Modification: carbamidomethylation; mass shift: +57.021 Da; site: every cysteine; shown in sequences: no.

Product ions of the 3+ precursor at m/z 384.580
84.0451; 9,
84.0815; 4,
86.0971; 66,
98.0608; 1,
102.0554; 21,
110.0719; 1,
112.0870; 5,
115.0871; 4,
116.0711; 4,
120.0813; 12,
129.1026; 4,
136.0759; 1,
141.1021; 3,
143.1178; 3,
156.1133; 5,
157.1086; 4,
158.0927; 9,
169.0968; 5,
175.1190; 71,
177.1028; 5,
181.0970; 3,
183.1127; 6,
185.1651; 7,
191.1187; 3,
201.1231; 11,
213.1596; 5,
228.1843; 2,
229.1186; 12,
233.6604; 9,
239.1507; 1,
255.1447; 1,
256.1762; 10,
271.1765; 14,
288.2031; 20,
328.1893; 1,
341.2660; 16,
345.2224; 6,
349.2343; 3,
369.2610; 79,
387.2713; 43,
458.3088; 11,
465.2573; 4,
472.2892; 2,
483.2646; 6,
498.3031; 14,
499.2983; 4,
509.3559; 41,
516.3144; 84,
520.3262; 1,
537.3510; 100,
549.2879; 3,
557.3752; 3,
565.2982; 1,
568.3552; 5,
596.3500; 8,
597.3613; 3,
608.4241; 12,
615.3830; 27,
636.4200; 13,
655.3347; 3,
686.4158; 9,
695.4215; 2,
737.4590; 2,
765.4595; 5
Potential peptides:
1. RVIPAVEVIR	99%
Mods: none
Chemical formula: C52H94N16O13
Calculated monoisotopic mass: 1150.7186 Da
Matched intensity: 86%
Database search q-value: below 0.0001
Species: Myxococcus xanthus
Neutral mass: 1150.718 Da
Stretches of unproven order: R1-V2
Fragment ions: 84.0451 = immonium E-H2O; 86.0971 = immonium L/I; 102.0554 = immonium E; 112.0870 = immonium R-NH3; 141.1021 = PA-CO internal; 157.1086 = y1-H2O; 158.0927 = y1-NH3; 169.0968 = PA internal; 175.1190 = y1; 185.1651 = VI-CO internal; 201.1231 = VE-CO internal; 213.1596 = VI internal; 228.1843 = a2; 229.1186 = VE internal; 233.6604 = b4++; 239.1507 = b2-NH3; 256.1762 = b2; 271.1765 = y2-NH3; 288.2031 = y2; 328.1893 = VEV internal; 341.2660 = a3; 369.2610 = b3; 387.2713 = y3; 498.3031 = y4-H2O; 509.3559 = a5; 516.3144 = y4; 520.3262 = b5-NH3; 537.3510 = b5; 608.4241 = a6; 615.3830 = y5; 636.4200 = b6; 686.4158 = y6; 765.4595 = b7

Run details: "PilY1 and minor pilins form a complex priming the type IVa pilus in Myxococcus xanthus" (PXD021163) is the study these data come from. Sampled organism(s): Myxococcus xanthus DK 1622. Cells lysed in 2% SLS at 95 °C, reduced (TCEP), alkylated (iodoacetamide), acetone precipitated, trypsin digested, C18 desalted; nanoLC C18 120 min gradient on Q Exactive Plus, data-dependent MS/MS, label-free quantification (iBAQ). Sample conditions: strain: DK1622 derivative. Enzyme used for proteolysis: trypsin.